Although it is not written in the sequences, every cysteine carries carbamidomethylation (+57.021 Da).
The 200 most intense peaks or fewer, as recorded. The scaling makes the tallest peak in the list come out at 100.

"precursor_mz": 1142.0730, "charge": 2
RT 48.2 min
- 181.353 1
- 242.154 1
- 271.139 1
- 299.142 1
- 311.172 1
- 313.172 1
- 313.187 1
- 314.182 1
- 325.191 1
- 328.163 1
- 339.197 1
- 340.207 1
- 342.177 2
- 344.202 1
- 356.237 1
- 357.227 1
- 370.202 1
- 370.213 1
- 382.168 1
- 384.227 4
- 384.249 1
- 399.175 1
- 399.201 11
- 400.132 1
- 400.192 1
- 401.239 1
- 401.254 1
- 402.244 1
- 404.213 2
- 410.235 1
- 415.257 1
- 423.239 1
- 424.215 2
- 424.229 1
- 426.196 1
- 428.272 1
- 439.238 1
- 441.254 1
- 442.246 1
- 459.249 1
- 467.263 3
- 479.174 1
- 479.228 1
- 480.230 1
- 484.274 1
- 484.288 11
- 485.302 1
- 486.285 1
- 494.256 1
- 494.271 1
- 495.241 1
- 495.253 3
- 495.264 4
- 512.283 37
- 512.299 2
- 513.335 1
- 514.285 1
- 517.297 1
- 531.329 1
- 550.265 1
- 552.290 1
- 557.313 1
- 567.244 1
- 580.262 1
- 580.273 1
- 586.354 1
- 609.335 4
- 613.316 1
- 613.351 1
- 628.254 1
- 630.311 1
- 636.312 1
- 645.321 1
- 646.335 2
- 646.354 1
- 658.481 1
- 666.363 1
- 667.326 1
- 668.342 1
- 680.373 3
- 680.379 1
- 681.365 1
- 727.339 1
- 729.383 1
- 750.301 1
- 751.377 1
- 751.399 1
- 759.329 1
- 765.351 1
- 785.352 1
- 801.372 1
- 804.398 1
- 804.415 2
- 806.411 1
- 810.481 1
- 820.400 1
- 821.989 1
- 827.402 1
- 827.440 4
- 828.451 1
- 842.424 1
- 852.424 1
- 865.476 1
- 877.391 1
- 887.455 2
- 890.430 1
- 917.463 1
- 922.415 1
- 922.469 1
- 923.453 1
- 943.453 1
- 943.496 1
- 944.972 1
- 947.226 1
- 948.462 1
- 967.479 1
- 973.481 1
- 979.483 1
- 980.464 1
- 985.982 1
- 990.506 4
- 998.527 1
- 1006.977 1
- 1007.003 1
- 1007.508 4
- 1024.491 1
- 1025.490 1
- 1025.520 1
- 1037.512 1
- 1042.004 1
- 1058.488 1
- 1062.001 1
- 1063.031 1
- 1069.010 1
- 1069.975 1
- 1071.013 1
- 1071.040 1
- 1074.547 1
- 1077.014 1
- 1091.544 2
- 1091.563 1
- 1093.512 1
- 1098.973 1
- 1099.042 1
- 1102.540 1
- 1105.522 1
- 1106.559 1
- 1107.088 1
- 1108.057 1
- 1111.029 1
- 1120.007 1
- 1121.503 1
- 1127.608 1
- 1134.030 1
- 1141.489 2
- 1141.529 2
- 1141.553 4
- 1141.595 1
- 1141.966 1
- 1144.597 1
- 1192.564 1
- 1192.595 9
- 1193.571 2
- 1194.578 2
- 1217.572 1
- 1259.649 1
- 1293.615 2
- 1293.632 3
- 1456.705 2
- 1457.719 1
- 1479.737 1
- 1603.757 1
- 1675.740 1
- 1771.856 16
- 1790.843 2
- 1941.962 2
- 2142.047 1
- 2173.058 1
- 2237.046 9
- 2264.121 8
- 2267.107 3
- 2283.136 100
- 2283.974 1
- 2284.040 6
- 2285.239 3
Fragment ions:
y(4) 404.213
y(5) 517.297
y(6) 646.335
y(8) 804.415
y(9) 967.479
y(10) 1024.491
y(12) 1192.595
y(13) 1293.632
y(14) 1456.705
y(15) 1603.757
y(17) 1771.856
y(19) 1941.962
y(20)++ 1007.003
y(21)++ 1071.040
y(22)++ 1106.559
b(3) 271.139
b(4) 342.177
b(5) 399.201
b(6) 512.283
b(7) 609.335
b(8) 680.373
b(9) 827.440
b(10) 990.506
b(11) 1091.544
b(13) 1259.649
b(15) 1479.737
y(7)-H2O 729.383
b(5)-NH3 382.168
b(6)-H2O 494.271
b(6)-NH3 495.253
b(10)-NH3 973.481
a(4) 314.182
a(6) 484.288
precursor 2283.136
internal AQAG 328.163
internal PAFY 479.228
internal PAFYT 580.273
y(10) isotope 1025.490
y(14) isotope 1457.719
Proposed sequence: AAQAGIPAFYTPAGYGTEIAEGK
Est. probability: 99%
Close rivals: n/a
Elemental formula: C104H155N25O33
Mass error: +4.2 ppm
Matched intensity: 63%
Bonds covered: 17 of 22
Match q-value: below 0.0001
Protein match: CoA transferase subunit A (D1631_12935, A0A3M7LAU4)
Organism: Chryseobacterium nematophagum
Observed mass: 2282.131 Da

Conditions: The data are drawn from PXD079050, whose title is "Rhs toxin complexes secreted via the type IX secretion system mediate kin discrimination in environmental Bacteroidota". The sample originates from Chryseobacterium nematophagum. Sample details: material: culture supernatant (secreted proteins); time: overnight culture; extract: TCA precipitation. The peptides come from proteins digested with trypsin. These spectra were measured on timsTOF HT.